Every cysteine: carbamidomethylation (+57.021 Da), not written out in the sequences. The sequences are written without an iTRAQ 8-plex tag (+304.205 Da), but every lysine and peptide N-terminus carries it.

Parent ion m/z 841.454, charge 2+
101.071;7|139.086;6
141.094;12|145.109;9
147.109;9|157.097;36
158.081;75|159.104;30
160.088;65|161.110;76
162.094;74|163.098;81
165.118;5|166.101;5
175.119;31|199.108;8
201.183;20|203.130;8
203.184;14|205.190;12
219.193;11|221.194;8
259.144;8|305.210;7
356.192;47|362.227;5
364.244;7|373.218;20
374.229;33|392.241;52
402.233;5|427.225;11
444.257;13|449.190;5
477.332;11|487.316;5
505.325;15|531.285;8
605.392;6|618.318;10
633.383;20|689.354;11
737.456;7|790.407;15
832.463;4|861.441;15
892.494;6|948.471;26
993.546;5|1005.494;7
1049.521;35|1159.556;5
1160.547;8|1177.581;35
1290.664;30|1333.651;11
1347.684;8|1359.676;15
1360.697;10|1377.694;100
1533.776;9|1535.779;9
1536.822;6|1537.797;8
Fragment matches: 175.119 y1 | 373.218 y3 | 444.257 y4 | 531.285 y5 | 618.318 y6 | 689.354 y7 | 790.407 y8 | 861.441 y9 | 948.471 y10 | 1049.521 y11 | 1177.581 y12 | 1290.664 y13 | 392.241 b1 | 505.325 b2 | 633.383 b3 | 892.494 b6 | 993.546 b7 | 259.144 y2-NH3 | 356.192 y3-NH3 | 427.225 y4-NH3 | 1159.556 y12-H2O | 1160.547 y12-NH3 | 487.316 b2-H2O | 364.244 a1 | 477.332 a2 | 605.392 a3 | 101.071 imm(Q) | 305.210 cleaved tag
Sequence: SLQTSATASSAPTR (0.99)
Explained intensity: 37%; Backbone bonds with an ion: 12 of 13; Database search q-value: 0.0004; From protein: Cytidyltransferase-like domain-containing protein (PHATRDRAFT_48302, B7G6N9); Protein positions: 483-496

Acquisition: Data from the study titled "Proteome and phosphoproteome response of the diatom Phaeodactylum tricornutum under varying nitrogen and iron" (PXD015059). Organism(s): Phaeodactylum tricornutum. Recorded for this sample: material: cells. The proteins had been digested by trypsin. Data were collected on LTQ Orbitrap Velos.